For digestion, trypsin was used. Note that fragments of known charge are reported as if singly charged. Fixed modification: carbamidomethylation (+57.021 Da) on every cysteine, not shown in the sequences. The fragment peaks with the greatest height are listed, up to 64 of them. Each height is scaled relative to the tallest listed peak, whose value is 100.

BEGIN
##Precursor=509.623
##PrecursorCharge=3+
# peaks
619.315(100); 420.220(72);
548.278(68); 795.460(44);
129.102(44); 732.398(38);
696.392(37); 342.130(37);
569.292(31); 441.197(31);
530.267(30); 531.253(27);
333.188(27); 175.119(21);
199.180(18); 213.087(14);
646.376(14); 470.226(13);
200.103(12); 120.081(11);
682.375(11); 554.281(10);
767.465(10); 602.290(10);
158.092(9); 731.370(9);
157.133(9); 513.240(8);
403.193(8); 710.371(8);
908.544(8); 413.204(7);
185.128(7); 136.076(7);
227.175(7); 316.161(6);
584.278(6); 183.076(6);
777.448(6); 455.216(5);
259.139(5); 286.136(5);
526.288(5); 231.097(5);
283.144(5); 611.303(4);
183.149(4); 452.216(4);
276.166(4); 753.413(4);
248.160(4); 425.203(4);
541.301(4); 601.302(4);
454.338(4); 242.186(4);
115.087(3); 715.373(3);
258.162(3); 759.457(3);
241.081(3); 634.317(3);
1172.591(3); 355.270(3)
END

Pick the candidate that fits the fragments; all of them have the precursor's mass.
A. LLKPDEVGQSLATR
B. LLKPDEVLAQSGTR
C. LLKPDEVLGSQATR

Option B. b and y ions that find a matching peak: 8 for A, 13 for B and 10 for C.

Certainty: 0.99
Labelled peaks:
- 157.133: internal LA-28
- 158.092: y1-17
- 175.119: y1
- 185.128: internal LA
- 199.180: a2
- 200.103: internal AQ
- 213.087: internal PD
- 227.175: b2
- 242.186: internal LK
- 259.139: y2-17
- 276.166: y2
- 316.161: y3-17
- 333.188: y3
- 342.130: internal PDE
- 355.270: b3
- 403.193: y4-17
- 420.220: y4
- 441.197: internal PDEV
- 470.226: internal KPDE
- 530.267: y5-18
- 531.253: y5-17
- 548.278: y5
- 554.281: internal PDEVL
- 601.302: y6-18
- 602.290: y6-17
- 619.315: y6
- 696.392: b6
- 715.373: y7-17
- 732.398: y7
- 767.465: a7
- 777.448: b7-18
- 795.460: b7
- 908.544: b8
- 1172.591: y11